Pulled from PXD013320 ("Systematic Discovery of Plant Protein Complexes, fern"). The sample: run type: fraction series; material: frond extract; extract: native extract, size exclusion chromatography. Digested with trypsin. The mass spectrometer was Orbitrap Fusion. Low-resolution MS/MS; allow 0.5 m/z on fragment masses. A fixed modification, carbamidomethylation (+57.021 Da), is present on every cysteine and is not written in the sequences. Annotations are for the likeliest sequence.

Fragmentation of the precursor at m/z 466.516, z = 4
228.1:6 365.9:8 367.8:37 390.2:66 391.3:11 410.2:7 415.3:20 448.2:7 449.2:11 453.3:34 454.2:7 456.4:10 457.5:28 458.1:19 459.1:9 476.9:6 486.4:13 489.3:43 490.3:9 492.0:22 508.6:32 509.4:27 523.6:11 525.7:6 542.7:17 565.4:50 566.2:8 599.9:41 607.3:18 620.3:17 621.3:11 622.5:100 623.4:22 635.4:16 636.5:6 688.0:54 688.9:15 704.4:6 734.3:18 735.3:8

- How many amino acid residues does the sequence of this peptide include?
  Number of residues: 17.

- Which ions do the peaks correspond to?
  390.2 -> y4, 489.3 -> y5, 620.3 -> y6, 734.3 -> y7, 367.8 -> y7^2, 607.3 -> b5, 508.6 -> b9^2, 622.5 -> b11^2, 688.0 -> b12^2, 525.7 -> b14^3, 415.3 -> y8-H2O^2 or b11^3, 391.3 -> y4 13C

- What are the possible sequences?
    KYSEVKPALINMVTAAK (99%)

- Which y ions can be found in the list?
  y4, y5, y6 and y7.

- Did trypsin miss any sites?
  Yes: after K1 (1 in all).

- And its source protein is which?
  5-methyltetrahydropteroyltriglutamate--homocysteine S-methyltransferase (KP509_12G086700, A0A8T2TNS2), residues 844 to 860.

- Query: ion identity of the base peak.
  The annotation at m/z 622.5 is b11^2, which stands for the first 11 residues (KYSEVKPALIN), charge 2+.